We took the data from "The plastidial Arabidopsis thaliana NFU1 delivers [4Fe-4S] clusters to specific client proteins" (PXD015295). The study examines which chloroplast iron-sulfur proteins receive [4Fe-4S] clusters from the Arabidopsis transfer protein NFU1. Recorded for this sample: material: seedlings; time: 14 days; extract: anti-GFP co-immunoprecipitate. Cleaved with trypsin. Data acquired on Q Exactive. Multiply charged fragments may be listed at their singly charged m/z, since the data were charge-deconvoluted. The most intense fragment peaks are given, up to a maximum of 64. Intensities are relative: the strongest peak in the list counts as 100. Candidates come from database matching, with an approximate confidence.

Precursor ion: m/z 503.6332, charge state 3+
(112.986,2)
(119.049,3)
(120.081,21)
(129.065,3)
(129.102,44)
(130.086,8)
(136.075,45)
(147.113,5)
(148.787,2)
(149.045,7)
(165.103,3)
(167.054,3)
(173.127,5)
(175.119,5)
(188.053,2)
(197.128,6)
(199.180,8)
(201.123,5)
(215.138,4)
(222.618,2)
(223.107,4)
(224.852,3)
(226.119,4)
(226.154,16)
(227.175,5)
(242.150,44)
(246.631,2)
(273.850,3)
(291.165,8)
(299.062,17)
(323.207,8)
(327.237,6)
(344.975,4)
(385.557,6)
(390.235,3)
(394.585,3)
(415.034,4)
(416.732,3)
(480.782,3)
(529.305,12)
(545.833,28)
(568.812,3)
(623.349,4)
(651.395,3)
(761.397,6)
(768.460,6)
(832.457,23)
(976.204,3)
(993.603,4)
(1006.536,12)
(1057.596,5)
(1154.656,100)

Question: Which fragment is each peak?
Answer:
129.065  b2
129.102  y1-H2O
130.086  y1-NH3
147.113  y1
199.180  LI-CO internal
226.154  PK internal
227.175  LI internal
242.150  b3
291.165  y3
323.207  PPK internal
390.235  y4
416.732  y8²⁺
480.782  y9²⁺
529.305  y10²⁺
768.460  y8-CH4SO
832.457  y8
993.603  y10-CH4SO
1057.596  y10
1154.656  y11

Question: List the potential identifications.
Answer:
* AGLIPPKPM(ox)VVVGSK	0.99